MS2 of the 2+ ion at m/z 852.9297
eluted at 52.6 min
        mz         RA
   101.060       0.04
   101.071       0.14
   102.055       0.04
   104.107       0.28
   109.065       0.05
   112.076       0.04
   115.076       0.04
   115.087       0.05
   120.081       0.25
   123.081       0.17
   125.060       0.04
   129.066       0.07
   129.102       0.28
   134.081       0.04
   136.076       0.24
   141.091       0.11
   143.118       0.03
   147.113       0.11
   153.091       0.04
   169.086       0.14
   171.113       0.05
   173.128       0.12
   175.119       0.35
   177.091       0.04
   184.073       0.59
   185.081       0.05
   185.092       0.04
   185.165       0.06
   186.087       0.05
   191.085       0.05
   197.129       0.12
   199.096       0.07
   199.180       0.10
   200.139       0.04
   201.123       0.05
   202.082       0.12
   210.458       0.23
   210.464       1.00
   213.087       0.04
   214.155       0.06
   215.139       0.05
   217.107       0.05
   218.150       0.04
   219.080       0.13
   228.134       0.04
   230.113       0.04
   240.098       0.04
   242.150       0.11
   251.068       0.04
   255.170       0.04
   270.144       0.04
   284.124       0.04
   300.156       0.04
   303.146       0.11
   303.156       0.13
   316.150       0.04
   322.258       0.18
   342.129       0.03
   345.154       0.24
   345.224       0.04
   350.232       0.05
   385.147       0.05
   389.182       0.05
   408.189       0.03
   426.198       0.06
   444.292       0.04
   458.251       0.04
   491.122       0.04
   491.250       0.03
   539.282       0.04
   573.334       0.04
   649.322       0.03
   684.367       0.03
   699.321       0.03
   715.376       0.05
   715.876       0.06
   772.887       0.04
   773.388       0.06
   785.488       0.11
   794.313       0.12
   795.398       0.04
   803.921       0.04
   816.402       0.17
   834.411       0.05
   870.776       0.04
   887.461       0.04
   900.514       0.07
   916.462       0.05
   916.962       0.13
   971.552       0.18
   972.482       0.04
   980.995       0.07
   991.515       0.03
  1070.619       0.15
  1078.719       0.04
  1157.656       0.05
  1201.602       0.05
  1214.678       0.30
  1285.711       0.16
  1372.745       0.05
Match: M(ox)ANSAGSVADLVEVGIR (prob. 99%)
Elemental formula: C70H121N21O26S; Calculated mass: 1703.8512 Da; Backbone bonds with an ion: 13 of 16; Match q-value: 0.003; Measured neutral mass: 1703.845 Da; Specificity: one end was not made by the enzyme; Residues whose order the peaks leave open: M1-A2, L11-V12, G15-I16
Explained peaks: y_1 175.119, y_3 345.224, y_4 444.292, y_5 573.334, y_7 785.488, y_8 900.514, y_9 971.552, y_10 1070.619, y_11 1157.656, y_12 1214.678, y_13 1285.711, y_14 1372.745, b_2 219.080, a_2 191.085, Imm-E 102.055

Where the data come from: The sample: material: paint reconstruction (mock-up). Peptides were produced with trypsin as the protease. For these spectra the fragmentation method was HCD.